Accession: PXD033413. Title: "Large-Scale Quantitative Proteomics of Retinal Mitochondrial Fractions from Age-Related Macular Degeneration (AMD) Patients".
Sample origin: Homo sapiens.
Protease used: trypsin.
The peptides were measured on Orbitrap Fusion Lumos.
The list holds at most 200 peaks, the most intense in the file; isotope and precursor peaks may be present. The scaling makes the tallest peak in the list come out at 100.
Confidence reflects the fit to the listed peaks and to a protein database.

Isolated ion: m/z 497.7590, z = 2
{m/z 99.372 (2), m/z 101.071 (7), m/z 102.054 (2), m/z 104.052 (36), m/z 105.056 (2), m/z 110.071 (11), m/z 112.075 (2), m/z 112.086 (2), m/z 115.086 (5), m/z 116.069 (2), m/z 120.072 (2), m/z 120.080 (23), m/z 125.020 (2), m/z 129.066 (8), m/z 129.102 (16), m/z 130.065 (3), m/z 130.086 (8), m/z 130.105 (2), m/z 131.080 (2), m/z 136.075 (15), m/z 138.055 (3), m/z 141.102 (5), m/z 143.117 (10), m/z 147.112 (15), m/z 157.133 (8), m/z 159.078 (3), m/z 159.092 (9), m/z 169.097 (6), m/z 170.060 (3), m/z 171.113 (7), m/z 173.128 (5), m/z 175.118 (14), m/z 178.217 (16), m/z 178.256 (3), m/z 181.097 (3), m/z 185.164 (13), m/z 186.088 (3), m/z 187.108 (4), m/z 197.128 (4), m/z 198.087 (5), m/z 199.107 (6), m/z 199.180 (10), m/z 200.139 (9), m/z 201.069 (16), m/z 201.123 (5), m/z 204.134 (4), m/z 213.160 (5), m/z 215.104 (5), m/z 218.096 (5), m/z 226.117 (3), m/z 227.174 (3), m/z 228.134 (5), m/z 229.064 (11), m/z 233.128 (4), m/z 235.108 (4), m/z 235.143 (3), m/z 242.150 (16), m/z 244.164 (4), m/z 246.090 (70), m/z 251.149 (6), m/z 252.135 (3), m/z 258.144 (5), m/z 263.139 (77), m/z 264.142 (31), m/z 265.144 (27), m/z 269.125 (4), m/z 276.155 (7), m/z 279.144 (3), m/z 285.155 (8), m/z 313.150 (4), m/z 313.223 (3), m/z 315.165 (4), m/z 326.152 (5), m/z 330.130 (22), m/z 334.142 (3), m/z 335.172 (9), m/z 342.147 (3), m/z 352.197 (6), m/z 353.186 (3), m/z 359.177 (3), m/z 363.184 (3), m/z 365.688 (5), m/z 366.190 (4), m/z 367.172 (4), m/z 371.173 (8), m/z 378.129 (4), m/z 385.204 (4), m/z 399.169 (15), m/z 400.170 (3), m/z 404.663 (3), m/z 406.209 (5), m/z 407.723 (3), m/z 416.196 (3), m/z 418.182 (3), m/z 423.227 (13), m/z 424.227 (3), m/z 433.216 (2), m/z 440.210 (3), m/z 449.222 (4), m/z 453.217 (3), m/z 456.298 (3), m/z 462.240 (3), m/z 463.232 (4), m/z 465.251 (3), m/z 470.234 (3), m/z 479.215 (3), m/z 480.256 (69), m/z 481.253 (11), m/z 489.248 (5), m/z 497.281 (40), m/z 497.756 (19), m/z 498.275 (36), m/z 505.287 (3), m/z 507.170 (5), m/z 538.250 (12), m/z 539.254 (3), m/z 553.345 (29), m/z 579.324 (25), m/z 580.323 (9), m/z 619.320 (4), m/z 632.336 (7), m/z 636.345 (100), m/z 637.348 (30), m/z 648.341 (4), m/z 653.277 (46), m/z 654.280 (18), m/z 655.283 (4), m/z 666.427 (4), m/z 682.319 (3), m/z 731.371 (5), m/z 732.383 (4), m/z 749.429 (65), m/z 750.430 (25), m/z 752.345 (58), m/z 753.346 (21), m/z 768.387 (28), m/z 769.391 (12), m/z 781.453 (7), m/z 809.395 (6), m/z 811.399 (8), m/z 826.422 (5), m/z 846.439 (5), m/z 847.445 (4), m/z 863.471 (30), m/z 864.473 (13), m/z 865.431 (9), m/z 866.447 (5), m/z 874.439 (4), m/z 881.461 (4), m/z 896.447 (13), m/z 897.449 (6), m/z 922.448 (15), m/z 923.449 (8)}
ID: MNLGVGAYR[+14.0157] (confidence 0.35)
Observed mass: 993.503 Da
Peak identities: 104.052 (immonium M), 105.056 (immonium M M+1), 136.075 (immonium Y), 218.096 (a2), 228.134 (int VGA), 229.064 (b2-NH3), 246.090 (b2), 285.155 (int NLG), 335.172 (y2-NH3), 342.147 (b3-NH3), 352.197 (y2), 359.177 (b3), 399.169 (b4-NH3), 400.170 (b4-NH3 M+1), 406.209 (y3-NH3), 416.196 (b4), 463.232 (y4-NH3), 480.256 (y4), 489.248 (p-NH3^2), 579.324 (y5), 580.323 (y5 M+1), 619.320 (y6-NH3), 636.345 (y6), 637.348 (y6 M+1), 749.429 (y7), 750.430 (y7 M+1), 846.439 (y8-NH3), 847.445 (y8-NH3 M+1), 863.471 (y8), 864.473 (y8 M+1)